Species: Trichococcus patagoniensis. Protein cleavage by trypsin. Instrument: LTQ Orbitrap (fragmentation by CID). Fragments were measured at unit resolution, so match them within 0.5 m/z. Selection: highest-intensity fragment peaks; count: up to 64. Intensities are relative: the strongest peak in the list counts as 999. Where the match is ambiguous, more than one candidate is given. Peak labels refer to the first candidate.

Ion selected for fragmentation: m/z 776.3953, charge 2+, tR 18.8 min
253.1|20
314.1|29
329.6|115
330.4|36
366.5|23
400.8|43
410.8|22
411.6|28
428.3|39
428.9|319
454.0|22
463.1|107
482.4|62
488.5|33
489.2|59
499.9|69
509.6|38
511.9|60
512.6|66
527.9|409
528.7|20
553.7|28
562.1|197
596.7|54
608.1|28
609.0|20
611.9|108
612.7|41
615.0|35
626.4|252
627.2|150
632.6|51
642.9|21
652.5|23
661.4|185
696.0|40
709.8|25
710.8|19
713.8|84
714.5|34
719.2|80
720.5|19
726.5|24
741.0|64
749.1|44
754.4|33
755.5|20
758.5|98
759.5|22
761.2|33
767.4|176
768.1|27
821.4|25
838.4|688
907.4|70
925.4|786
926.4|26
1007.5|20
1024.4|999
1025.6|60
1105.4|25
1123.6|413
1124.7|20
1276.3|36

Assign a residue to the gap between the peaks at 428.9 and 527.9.
The step is 99.0; valine (V) has residue mass 99.1 and matches it.

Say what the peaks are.
y5 (489.2), y6 +H (626.4), y8 +PD (838.4), y9 +S (925.4), y9++ (463.1), y10 +V (1024.4), y11 +V (1123.6), y11++ (562.1), y12++ +V (611.9), y13++ +V (661.4), y14++ +D (719.2), b4 (428.9), b5 +V (527.9), b13 (1276.3), y6-H2O (608.1), y8-NH3 (821.4), y9-H2O (907.4), y10-NH3 (1007.5), y11-H2O (1105.4), prec-H2O++ (767.4), b5 isotope (528.7), y11 isotope (1124.7)

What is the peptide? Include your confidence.
DDVVVVSPDHGGVTR (very high, 99%)